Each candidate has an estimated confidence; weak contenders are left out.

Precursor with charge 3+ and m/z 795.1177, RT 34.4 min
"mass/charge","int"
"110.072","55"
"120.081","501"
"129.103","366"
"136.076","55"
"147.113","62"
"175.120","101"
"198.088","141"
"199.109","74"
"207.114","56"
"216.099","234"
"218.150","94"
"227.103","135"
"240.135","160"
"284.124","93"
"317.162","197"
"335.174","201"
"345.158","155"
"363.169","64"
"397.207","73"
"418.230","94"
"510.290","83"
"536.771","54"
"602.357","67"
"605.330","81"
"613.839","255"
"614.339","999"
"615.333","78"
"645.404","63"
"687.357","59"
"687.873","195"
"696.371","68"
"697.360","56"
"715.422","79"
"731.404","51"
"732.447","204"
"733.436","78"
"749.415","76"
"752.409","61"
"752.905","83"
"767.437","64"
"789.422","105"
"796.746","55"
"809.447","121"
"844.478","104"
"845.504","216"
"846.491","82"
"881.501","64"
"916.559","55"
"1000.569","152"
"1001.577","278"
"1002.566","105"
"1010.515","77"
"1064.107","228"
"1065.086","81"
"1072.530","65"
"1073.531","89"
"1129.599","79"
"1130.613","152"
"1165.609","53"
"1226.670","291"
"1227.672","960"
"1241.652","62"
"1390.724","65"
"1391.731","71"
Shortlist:
* EKPDALLILGDTNSALSAISAKR, 90%
Modified residues: none; Elemental formula: C103H179N29O35; Precursor error: +8.1 ppm; Backbone bonds with an ion: 8 of 22; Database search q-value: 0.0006; Protein match: UDP-N-acetylglucosamine 2-epimerase (DEACI_2087, A0A8S0X1H9); Position in protein: 87-109; Organism: Acididesulfobacillus acetoxydans; Observed mass: 2382.331 Da; Residues the ladder does not order: E1-L7, G10-S14, A18-K22
Peaks accounted for: 845.504 = y8, 732.447 = y7, 240.135 = b2-18, 227.103 = b4-17^2, 789.422 = prec-17^3, 175.120 = y1, 752.905 = y15^2 13C, 715.422 = y7-17, 749.415 = b7-18, 1391.731 = y14 13C, 1390.724 = y14, 767.437 = b7, 645.404 = y6, 752.409 = y15^2, 687.357 = y14-17^2, 916.559 = y9
Likely also present: AGSFPEGVELAIAEAK, charge 2, m/z 794.92; its peaks: 147.113 = y1, 216.099 = b3, 218.150 = y2, 363.169 = b4, 418.230 = y4, 844.478 = y8, 1000.569 = y10, 1226.670 = y12

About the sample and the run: In terms of species, the sample is from Acididesulfobacillus acetoxydans. Sample conditions: strain: DSM 29876; material: cells; medium: anoxic basal medium with glycerol and yeast extract; time: mid-exponential phase; treatment: nitrate as electron acceptor (20 mM nitrate). The enzyme used for digestion was trypsin. Mass spectrometer Orbitrap Exploris 480, fragmentation HCD.